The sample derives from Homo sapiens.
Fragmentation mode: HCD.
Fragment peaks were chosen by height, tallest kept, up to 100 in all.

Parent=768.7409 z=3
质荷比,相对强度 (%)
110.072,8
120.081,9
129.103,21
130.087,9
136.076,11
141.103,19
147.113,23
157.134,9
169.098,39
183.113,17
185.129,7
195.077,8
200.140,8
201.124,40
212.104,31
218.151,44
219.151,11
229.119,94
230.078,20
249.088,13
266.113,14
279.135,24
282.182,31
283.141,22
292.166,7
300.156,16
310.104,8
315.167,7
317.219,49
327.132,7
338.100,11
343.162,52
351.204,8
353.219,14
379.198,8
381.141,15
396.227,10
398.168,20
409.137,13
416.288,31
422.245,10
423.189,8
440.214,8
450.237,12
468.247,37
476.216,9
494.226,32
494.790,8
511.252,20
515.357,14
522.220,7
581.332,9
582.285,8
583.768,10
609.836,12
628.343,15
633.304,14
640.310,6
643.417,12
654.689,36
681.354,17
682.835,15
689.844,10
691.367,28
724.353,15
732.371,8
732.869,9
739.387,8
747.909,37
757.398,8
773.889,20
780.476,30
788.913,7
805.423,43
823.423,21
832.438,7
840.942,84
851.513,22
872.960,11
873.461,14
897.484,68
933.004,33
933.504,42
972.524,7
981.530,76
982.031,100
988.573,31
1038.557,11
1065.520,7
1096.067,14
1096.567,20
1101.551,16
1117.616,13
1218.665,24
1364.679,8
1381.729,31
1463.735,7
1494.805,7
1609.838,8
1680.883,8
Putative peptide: IDNPALADIYTEHAHQVVVAK 0.99
PTMs: none | Chemical formula: C103H162N28O32 | Calculated mass: 2303.1910 Da | Precursor error: +4.3 ppm | Intensity explained: 77%
Assignments: imm(H) at 110.072, y1-H2O at 129.103, y1-NH3 at 130.087, imm(Y) at 136.076, internal PA-CO at 141.103, y1 at 147.113, internal AL-CO at 157.134, internal PA at 169.098, internal AL at 185.129, y2-H2O at 200.140, a2 at 201.124, internal NP at 212.104, y2 at 218.151, b2 at 229.119, internal DN at 230.078, internal PAL at 282.182, internal NPA at 283.141, internal LAD at 300.156, a3 at 315.167, y3 at 317.219, internal DNP at 327.132, b3 at 343.162, internal PALA at 353.219, internal NPAL at 396.227, internal DNPA at 398.168, y4 at 416.288, b4-NH3 at 423.189, b4 at 440.214, internal PALAD at 468.247, b5-NH3 at 494.226, y9++ at 494.790, b5 at 511.252, y5 at 515.357, internal PALADI at 581.332, y11++ at 609.836, y6 at 643.417, y18+++ at 654.689, y12++ at 691.367, y13++ at 747.909, y7 at 780.476, y14++ at 805.423, y15++ at 840.942, y8 at 851.513, y16++ at 897.484, y17++ at 933.004, y17++ isotope at 933.504, y18-H2O++ at 972.524, y18++ at 981.530, y18++ isotope at 982.031, y9 at 988.573, y19++ at 1038.557, y20++ at 1096.067, y20++ isotope at 1096.567, y10 at 1117.616, y11 at 1218.665, y12 at 1381.729, y13 at 1494.805, y14 at 1609.838, y15 at 1680.883